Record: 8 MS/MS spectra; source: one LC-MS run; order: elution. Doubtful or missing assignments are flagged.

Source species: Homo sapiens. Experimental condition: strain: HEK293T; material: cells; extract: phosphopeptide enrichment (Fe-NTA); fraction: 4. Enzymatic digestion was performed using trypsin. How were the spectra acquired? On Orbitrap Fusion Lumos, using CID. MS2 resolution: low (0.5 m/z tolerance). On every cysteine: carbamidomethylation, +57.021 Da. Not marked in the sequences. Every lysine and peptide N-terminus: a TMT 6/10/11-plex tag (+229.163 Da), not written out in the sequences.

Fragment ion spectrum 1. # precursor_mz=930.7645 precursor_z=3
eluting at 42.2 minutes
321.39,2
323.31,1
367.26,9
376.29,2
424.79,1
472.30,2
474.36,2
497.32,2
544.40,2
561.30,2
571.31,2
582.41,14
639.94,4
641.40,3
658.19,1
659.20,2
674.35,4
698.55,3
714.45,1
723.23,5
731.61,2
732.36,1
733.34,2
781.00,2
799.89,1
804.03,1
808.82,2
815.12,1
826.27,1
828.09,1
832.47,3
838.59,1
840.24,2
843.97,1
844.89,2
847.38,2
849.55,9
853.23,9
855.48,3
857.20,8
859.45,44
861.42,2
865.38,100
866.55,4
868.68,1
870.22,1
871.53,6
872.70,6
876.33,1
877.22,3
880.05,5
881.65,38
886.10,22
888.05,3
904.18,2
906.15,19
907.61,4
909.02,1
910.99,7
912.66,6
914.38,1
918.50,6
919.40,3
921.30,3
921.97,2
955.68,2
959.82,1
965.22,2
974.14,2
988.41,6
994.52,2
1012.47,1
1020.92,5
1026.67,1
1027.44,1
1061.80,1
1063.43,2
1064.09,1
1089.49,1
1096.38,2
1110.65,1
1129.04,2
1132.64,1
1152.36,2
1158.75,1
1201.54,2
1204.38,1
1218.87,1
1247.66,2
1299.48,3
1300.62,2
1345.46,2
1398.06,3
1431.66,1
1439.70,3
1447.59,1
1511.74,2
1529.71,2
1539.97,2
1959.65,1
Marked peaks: 582.41 (y6²⁺); 853.23 (y11²⁺); 367.26 (y2²⁺); 988.41 (b8-H3PO4); 674.35 (y8-H3PO4²⁺); 639.94 (y7²⁺); 832.47 (b6); 1247.66 (b11-H3PO4); 808.82 (b14-H3PO4²⁺); 781.00 (y9²⁺); 571.31 (b3); 474.36 (y4²⁺); 1529.71 (b13-H3PO4); 1132.64 (b10-H3PO4)
Leading candidate: ELVSSSSS(+79.97)GSDS(+79.97)DSEVDKK
How sure: very low, 30%
Close rivals: ELVSSSSSGS(+79.97)DS(+79.97)DSEVDKK [very low, 25%]; ELVSSSS(+79.97)SGSDS(+79.97)DSEVDKK [very low, 20%]; ELVSSS(+79.97)SSGSDS(+79.97)DSEVDKK [very low, 10%]
These differ only in where the modification sits.
Neutral mass: 2789.272 Da

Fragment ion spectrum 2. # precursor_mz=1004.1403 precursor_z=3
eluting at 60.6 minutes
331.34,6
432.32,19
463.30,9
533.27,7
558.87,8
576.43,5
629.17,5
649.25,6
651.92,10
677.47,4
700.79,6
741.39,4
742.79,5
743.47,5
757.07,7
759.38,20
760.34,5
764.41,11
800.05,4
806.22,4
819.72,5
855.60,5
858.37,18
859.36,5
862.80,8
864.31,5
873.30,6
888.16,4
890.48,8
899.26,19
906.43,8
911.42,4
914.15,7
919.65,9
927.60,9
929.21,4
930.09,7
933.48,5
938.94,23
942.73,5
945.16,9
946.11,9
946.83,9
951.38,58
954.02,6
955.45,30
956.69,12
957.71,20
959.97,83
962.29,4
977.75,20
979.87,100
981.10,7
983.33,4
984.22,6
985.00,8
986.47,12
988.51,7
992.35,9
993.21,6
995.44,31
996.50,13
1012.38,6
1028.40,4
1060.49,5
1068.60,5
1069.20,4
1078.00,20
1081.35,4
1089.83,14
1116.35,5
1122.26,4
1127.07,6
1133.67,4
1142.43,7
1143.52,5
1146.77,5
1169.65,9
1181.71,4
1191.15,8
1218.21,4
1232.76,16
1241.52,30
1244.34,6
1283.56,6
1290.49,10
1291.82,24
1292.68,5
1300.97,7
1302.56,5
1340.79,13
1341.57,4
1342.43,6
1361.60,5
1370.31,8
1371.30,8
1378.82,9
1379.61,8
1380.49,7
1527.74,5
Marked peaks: 959.97 (y16²⁺); 951.38 (y16-H2O²⁺ or y16-NH3²⁺); 995.44 (b7); 1291.82 (b22-H3PO4²⁺); 938.94 (b15-H2O²⁺); 759.38 (b5); 432.32 (b2); 858.37 (b6); 1340.79 (b22²⁺); 1290.49 (y22²⁺); 651.92 (b10²⁺); 558.87 (y9²⁺); 1191.15 (y20²⁺); 890.48 (y7); 533.27 (b3); 1283.56 (y10); 331.34 (y2); 859.36 (b6 isotope); 1302.56 (b10); 760.34 (b5 isotope); 1116.35 (y9); 1069.20 (b18-H3PO4²⁺); 1133.67 (b19-H3PO4²⁺)
Leading candidate: SDTPEVHPPLPISQS(+79.97)PENESNDRR
How sure: high, 90%
Close rivals: SDTPEVHPPLPIS(+79.97)QSPENESNDRR [very low, 5%]
These differ only in where the modification sits.
Explained intensity: 35%
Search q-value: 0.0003
Protein: Histone-lysine N-methyltransferase 2A (KMT2A, Q03164)
Protein positions: 504-527
Neutral mass: 3009.399 Da

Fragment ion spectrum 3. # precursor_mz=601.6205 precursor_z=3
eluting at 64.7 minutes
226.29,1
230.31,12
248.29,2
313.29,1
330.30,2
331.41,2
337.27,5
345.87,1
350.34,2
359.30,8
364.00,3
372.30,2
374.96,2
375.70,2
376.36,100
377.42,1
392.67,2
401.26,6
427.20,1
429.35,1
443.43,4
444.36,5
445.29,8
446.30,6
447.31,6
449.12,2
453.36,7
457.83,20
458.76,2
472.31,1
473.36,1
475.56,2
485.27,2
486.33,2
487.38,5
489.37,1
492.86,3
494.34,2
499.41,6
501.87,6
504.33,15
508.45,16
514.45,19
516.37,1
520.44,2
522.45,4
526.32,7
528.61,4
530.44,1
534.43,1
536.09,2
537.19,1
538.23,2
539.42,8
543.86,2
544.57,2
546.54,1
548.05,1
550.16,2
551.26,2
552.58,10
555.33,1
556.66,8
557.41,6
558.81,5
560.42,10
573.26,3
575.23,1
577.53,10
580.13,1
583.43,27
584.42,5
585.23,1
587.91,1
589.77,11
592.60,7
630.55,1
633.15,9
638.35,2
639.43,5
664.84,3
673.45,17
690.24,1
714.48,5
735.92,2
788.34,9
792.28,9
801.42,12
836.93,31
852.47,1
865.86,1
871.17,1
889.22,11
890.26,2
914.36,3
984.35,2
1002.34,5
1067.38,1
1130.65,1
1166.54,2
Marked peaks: 457.83 (b6²⁺); 673.45 (b4); 508.45 (b7²⁺); 801.42 (b5); 560.42 (b3); 788.34 (y6); 445.29 (y7²⁺); 526.32 (y4); 501.87 (y8²⁺); 639.43 (b9²⁺)
Leading candidate: ESNLQLTDFS(+79.97)PSR
How sure: moderate, 80%
Close rivals: ESNLQLTDFSPS(+79.97)R [very low, 20%]
These differ only in where the modification sits.
Protein: Actin maturation protease (ACTMAP, Q5BKX5)
Protein positions: 307-319
Neutral mass: 1801.840 Da

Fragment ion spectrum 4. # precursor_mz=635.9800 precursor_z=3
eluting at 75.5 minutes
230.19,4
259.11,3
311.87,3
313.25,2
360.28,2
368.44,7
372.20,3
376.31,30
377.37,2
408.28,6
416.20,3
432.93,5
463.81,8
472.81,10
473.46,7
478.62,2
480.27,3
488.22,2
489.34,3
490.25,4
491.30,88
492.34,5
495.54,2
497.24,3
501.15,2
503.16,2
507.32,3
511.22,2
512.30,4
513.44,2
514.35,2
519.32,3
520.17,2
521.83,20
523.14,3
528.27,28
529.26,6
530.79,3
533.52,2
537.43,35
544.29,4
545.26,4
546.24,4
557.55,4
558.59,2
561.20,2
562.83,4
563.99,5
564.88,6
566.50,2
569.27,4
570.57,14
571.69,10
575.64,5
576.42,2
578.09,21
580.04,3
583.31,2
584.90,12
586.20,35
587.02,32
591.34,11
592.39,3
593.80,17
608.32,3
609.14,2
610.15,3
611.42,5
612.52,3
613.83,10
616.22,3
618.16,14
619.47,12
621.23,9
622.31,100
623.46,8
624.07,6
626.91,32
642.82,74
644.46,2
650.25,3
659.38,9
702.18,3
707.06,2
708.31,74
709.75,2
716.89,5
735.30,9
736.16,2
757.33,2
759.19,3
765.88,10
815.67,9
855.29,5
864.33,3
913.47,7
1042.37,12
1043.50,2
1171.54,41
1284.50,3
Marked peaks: 622.31 (y3); 491.30 (y2); 708.31 (b10²⁺); 642.82 (b9²⁺); 1171.54 (b8); 586.20 (b8²⁺); 537.43 (b8-H3PO4²⁺); 376.31 (y1); 528.27 (b3-H2O); 521.83 (b7²⁺); 593.80 (b9-H3PO4²⁺); 1042.37 (b7); 472.81 (b7-H3PO4²⁺); 765.88 (b11²⁺); 735.30 (y4); 659.38 (b10-H3PO4²⁺); 623.46 (y3 isotope); 913.47 (b6); 408.28 (b6-H3PO4²⁺); 492.34 (y2 isotope); 716.89 (b11-H3PO4²⁺); 497.24 (y6²⁺); 1284.50 (b9); 377.37 (y1 isotope); 1043.50 (b7 isotope); 736.16 (y4 isotope)
Leading candidate: TTNSS(+79.97)LEEIMDK
How sure: low, 60%
Close rivals: TTNS(+79.97)SLEEIMDK [very low, 20%]; T(+79.97)TNSSLEEIMDK [very low, 15%]
These differ only in where the modification sits.
Protein: Intermembrane lipid transfer protein VPS13C (VPS13C, Q709C8)
Protein positions: 733-744
Neutral mass: 1904.918 Da

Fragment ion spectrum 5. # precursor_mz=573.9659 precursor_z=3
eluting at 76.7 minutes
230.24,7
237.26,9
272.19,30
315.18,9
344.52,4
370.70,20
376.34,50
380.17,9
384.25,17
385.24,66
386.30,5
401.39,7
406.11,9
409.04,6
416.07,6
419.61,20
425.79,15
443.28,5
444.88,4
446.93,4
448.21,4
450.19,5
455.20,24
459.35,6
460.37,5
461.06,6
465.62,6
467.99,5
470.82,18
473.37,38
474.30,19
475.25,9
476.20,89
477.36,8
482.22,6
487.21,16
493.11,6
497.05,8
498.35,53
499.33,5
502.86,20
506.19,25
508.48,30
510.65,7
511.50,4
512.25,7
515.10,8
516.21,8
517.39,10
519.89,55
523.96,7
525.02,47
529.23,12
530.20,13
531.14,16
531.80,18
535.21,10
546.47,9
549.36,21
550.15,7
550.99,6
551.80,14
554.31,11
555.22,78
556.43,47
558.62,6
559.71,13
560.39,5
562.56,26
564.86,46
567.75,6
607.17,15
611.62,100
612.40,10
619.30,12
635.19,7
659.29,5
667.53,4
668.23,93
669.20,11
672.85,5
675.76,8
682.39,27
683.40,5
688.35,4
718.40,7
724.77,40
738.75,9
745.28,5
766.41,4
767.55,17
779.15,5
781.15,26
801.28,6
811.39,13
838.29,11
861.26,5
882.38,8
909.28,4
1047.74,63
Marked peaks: 611.62 (b9²⁺ or y5); 668.23 (b10²⁺); 555.22 (b8²⁺); 385.24 (y3); 519.89 (b7²⁺); 498.35 (y4); 724.77 (b11²⁺ or b12-H3PO4²⁺); 272.19 (y2); 682.39 (y6); 506.19 (b8-H3PO4²⁺ or y9²⁺); 455.20 (b6²⁺); 470.82 (b7-H3PO4²⁺); 811.39 (b6-H3PO4 or y7); 619.30 (b10-H3PO4²⁺); 554.31 (y10²⁺); 838.29 (b5); 499.33 (y4 isotope); 683.40 (y6 isotope); 386.30 (y3 isotope)
Leading candidate: SES(+79.97)PQAEALLLPR
How sure: moderate, 80%
Close rivals: S(+79.97)ESPQAEALLLPR [very low, 20%]
These differ only in where the modification sits.
Protein: Isoform 4 of Sterile alpha motif domain-containing protein 11 (SAMD11, Q96NU1-4)
Protein positions: 169-181
Neutral mass: 1718.876 Da

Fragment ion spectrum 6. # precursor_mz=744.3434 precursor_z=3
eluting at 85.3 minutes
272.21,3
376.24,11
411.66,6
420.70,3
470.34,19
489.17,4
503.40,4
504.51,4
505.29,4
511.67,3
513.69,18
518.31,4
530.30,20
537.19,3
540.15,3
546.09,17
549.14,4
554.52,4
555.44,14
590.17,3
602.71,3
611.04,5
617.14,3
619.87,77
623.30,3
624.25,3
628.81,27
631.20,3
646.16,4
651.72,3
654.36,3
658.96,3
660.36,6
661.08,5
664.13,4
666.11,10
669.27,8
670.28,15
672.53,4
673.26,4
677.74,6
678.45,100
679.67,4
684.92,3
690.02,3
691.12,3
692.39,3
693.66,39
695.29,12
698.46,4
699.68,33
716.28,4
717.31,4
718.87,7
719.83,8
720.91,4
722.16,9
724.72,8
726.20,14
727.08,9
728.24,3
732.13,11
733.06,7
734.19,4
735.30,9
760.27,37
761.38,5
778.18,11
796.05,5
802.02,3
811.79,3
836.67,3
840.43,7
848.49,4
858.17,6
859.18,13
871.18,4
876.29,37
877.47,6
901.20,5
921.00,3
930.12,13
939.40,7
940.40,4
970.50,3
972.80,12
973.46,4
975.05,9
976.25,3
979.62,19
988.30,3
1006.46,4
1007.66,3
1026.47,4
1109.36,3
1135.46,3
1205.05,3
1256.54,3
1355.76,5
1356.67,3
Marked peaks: 678.45 (b11²⁺); 619.87 (b10-H2O²⁺); 876.29 (y7); 628.81 (b10²⁺); 470.34 (b7²⁺); 555.44 (b9-H2O²⁺); 972.80 (b16²⁺); 778.18 (y7-H3PO4); 669.27 (b11-H2O²⁺); 840.43 (b6); 1355.76 (b11); 1006.46 (y9-H3PO4); 1356.67 (b11 isotope)
Leading candidate: LAVPTEVSTEVPEM(+15.99)DTS(+79.97)T
How sure: moderate, 75%
Close rivals: LAVPTEVSTEVPEM(+15.99)DT(+79.97)ST [very low, 10%]
These differ only in where the modification sits.
Protein: Zinc finger protein 593 (ZNF593, O00488)
Protein positions: 117-134
Neutral mass: 2230.008 Da

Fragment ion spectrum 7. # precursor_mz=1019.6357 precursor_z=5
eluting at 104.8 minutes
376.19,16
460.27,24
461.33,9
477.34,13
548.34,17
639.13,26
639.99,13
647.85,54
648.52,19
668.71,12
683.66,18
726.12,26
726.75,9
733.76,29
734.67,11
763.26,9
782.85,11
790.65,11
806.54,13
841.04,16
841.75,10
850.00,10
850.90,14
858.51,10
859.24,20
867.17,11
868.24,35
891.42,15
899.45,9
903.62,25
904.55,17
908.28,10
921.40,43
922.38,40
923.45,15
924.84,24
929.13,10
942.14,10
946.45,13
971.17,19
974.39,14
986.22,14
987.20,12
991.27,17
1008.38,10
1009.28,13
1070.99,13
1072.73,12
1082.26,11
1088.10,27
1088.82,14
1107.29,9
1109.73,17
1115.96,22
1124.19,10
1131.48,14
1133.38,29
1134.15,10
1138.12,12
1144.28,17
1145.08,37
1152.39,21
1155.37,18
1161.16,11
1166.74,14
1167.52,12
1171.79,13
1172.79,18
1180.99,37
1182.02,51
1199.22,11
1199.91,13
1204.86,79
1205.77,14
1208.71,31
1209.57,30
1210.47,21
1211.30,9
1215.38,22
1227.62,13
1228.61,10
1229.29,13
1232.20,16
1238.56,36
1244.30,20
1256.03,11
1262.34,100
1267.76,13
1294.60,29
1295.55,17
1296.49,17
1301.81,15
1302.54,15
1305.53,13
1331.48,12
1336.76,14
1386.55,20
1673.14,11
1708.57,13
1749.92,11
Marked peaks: 1204.86 (b9); 647.85 (y9²⁺); 921.40 (y6); 1208.71 (b19²⁺); 1294.60 (y9); 1088.10 (b17²⁺); 460.27 (b2 or y2-NH3); 1295.55 (y9 isotope); 548.34 (y3); 376.19 (y1); 841.04 (y13²⁺); 1301.81 (b20²⁺); 1302.54 (b10-NH3); 1205.77 (b9 isotope); 974.39 (b16-H3PO4²⁺); 477.34 (y2); 790.65 (y12²⁺)
Leading candidate: DDPPTHSQPDS(+79.97)DDEAEEIQWS(+79.97)DDENTATLTAPEFPEFATK
How sure: very low, 25%
Close rivals: DDPPTHSQPDS(+79.97)DDEAEEIQWSDDENT(+79.97)ATLTAPEFPEFATK [very low, 15%]; DDPPTHSQPDS(+79.97)DDEAEEIQWSDDENTAT(+79.97)LTAPEFPEFATK [very low, 10%]; DDPPTHS(+79.97)QPDSDDEAEEIQWS(+79.97)DDENTATLTAPEFPEFATK [very low, 10%]
These differ only in where the modification sits.
Neutral mass: 5093.142 Da

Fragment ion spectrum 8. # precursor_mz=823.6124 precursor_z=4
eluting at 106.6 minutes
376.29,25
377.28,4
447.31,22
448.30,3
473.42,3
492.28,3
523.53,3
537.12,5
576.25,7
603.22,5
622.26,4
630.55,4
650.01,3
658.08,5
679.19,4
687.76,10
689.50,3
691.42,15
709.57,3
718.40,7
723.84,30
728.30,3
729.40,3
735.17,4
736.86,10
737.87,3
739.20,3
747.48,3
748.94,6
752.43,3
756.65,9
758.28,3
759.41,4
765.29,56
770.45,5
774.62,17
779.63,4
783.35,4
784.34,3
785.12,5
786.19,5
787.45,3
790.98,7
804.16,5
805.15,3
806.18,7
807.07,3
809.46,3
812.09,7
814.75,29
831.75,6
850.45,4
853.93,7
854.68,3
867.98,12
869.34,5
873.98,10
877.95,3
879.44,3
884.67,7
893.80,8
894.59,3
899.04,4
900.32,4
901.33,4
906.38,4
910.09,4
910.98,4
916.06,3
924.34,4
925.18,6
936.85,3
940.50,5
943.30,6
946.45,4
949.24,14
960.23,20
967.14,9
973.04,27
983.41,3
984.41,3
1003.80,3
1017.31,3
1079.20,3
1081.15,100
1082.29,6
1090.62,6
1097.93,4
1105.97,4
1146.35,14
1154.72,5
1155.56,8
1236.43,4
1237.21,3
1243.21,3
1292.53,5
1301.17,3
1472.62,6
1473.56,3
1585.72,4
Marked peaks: 376.29 (y1); 447.31 (y2); 960.23 (b15-H3PO4²⁺); 691.42 (y4); 736.86 (b10²⁺); 893.80 (b13²⁺); 853.93 (y12²⁺); 718.40 (b4); 1472.62 (b10); 1585.72 (b11); 1105.97 (b17-H3PO4²⁺); 377.28 (y1 isotope); 946.45 (b6); 1473.56 (b10 isotope); 448.30 (y2 isotope); 983.41 (y6)
Leading candidate: IFLDLDT(+79.97)DDDLNSDDYEYEDEAK
How sure: high, 90%
Explained intensity: 19%
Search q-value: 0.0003
Protein: Ubiquitin carboxyl-terminal hydrolase 13 (USP13, Q92995)
Protein positions: 116-138
Neutral mass: 3290.420 Da